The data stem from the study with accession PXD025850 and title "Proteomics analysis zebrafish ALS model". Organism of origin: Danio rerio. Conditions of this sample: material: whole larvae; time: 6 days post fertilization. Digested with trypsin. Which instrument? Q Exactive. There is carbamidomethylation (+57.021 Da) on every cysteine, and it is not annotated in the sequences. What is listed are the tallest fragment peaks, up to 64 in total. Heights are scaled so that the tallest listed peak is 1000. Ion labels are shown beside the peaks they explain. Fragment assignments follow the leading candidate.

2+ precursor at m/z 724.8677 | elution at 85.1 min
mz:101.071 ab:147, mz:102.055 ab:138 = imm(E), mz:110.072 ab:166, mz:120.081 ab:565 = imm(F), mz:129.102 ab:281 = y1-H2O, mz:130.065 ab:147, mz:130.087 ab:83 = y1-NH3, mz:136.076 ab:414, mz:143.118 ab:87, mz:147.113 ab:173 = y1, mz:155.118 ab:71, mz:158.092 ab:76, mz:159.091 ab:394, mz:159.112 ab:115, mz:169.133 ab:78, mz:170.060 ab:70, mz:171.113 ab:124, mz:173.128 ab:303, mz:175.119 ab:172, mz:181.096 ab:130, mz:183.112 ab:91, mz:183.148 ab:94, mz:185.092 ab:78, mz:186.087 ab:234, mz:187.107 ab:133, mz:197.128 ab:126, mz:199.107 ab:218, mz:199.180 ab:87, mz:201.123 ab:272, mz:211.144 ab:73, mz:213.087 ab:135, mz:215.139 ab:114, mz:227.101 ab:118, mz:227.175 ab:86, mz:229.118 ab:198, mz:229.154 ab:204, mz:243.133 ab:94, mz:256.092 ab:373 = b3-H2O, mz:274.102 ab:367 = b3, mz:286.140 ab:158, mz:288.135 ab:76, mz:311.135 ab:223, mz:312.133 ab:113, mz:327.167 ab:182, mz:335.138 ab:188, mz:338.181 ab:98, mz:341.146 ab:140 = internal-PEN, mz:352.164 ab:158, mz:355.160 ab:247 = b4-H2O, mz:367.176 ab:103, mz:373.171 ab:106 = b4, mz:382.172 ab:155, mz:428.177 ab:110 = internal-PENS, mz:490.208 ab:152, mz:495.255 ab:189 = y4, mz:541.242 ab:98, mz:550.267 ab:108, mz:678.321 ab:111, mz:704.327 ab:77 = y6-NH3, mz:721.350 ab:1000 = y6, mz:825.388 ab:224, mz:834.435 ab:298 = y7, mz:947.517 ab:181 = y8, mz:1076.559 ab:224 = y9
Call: GDTVELLPENSFK [99%]
PTMs: none; Calculated mass: 1447.7195 Da; Precursor mass error: +0.9 ppm; Bonds covered: 7 of 12; Source protein: Large neutral amino acids transporter small subunit 1 (slc7a5, A0A0R4IFJ3); Residues: 238-250; Protein's organism: Danio rerio; Neutral mass: 1447.721 Da; Residues the ladder does not order: G1-T3, P8-E9, N10-F12